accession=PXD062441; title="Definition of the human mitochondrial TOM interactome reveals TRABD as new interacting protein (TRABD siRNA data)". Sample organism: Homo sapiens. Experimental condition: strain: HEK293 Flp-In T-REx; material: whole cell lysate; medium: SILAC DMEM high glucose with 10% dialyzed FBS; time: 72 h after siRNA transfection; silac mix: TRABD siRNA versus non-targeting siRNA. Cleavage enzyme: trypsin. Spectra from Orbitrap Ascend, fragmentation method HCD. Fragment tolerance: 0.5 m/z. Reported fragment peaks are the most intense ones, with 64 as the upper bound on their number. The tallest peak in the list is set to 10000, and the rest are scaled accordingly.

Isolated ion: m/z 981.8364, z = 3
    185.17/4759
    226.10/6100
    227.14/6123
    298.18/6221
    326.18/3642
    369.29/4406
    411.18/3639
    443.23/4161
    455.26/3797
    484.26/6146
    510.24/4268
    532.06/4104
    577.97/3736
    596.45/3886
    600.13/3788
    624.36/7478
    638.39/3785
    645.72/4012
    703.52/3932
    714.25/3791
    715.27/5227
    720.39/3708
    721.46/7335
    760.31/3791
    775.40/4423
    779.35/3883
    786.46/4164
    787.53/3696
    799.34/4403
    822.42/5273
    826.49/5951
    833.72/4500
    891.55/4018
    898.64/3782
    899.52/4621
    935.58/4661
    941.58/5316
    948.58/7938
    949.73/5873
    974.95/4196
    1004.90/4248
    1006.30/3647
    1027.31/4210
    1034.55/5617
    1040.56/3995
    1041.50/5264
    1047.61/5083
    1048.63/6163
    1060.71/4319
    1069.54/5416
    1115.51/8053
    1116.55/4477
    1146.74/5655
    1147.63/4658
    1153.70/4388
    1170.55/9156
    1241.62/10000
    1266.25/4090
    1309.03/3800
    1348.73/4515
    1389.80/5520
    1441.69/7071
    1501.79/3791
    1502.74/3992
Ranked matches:
  K[Label:13C(6)15N(2)]PTETQELVQQVLSLATQDSDNPDLR[Label:13C(6)15N(4)]	almost certain
Matched intensity: 32%; Measured neutral mass: 2942.487 Da
Assigned peaks: 185.17 y1, 298.18 y2, 510.24 y4, 624.36 y5, 721.46 y13 2+, 822.42 b7, 826.49 y7, 891.55 y16 2+, 935.58 b8, 941.58 y8, 1034.55 b9, 1069.54 y9, 1170.55 y10, 1241.62 y11, 1266.25 b23 2+, 1389.80 b12, 1441.69 y13